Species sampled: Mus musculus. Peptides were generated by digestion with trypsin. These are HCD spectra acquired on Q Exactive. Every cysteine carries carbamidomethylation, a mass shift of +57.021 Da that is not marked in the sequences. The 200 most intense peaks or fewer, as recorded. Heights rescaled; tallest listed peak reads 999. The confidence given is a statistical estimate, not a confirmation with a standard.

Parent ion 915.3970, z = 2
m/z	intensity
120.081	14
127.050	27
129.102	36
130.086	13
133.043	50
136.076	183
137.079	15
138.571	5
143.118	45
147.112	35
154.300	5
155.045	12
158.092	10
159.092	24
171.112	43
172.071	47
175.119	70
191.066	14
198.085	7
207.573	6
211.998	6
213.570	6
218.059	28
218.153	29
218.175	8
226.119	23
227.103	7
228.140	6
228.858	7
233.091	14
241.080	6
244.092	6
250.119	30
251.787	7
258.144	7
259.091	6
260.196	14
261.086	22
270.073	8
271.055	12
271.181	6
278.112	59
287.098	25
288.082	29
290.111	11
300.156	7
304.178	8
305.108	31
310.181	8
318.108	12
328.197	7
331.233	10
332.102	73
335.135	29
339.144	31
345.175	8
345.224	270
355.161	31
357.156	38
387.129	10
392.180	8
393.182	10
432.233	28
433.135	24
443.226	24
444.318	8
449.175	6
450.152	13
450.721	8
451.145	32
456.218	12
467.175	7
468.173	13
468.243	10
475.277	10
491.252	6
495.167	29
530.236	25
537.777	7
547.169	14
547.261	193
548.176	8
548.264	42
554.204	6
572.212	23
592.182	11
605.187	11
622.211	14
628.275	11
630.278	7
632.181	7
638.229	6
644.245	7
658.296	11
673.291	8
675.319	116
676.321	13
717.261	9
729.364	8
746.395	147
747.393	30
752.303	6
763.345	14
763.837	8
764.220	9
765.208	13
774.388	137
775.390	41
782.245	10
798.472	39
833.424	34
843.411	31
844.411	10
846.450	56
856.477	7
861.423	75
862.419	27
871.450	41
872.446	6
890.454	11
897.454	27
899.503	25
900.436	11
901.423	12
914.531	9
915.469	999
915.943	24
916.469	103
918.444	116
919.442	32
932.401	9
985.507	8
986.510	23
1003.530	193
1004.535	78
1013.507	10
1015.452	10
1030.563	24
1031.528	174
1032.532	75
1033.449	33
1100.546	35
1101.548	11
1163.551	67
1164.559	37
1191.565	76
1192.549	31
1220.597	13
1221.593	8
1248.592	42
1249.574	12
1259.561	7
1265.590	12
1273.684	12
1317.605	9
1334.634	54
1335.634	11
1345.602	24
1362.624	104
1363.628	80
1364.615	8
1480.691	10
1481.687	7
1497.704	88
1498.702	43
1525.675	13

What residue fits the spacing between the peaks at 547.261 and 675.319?
The match is glutamine (Q): gap 128.058, residue mass 128.059.

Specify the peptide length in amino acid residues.
Residue count: 16.

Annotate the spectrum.
y2 (191.066), y3 (305.108), y4 (468.173), b2 (304.178), b3 (432.233), b4 (547.261), b5 (675.319), b6 (774.388), b7 (861.423), b8 (918.444), b9 (1031.528), b10 (1191.565), b11 (1248.592), b12 (1362.624), b13 (1525.675), b13(2+) (763.345), y3-18 (287.098), y3-17 (288.082), y4-17 (451.145), y6-17 (622.211), y7-17 (782.245), b4-17 (530.236), b5-17 (658.296), b7-18 (843.411), b8-18 (900.436), b8-17 (901.423), b8-18(2+) (450.721), b9-18 (1013.507), b12-17 (1345.602), b12-17(2+) (673.291), a6 (746.395), a7 (833.424), a9 (1003.530), int SGL (258.144), int CGN (332.102), int GNY (335.135), int GNYN (449.175), int CGNY (495.167), Imm-F (120.081), Imm-C(cam) (133.043), Imm-Y (136.076), Imm-Y isotope (137.079), b4 isotope (548.264), b5 isotope (676.321), a6 isotope (747.393), b6 isotope (775.390), b7-18 isotope (844.411), b7 isotope (862.419), b8 isotope (919.442), a9 isotope (1004.535), b9 isotope (1032.532), b12 isotope (1363.628)

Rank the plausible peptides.
RFQDQVSGLCGNYNGD
Match probability: 99%

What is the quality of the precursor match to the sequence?
The calculated value is m/z 915.3972, and the resulting error is -0.2 ppm.

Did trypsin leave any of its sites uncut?
1, on the C-terminal side of R1.

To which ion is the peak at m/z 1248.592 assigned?
You are looking at b11 at m/z 1248.592, which corresponds to the first 11 residues (RFQDQVSGLCG), charge 1+.